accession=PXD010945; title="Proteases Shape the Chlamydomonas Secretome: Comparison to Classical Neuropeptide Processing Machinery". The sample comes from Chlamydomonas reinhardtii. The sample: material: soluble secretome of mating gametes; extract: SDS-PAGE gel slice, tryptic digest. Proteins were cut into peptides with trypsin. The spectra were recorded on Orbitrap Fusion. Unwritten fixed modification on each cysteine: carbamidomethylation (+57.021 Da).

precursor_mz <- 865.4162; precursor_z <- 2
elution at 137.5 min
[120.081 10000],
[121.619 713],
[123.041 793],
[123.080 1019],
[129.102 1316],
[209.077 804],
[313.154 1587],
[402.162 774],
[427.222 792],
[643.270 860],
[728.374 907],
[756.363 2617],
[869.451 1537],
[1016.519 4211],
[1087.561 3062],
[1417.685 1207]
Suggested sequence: GVAYDHILFAQSDFF
Reliability: 0.90
Elemental formula: C83H112N18O23
Monoisotopic mass: 1728.8148 Da
Share of listed intensity explained: 87%
Cleavages seen: 5 of 14
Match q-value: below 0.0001
Neutral mass: 1728.818 Da
Order not shown by the fragments: G1-I7, Q11-D13
Peak assignments: F immonium at 120.081, a2 at 129.102, y2 at 313.154, int. AQSD at 402.162, y5 at 643.270, a7 at 728.374, b7 at 756.363, b8 at 869.451, b9 at 1016.519, b10 at 1087.561, b13 at 1417.685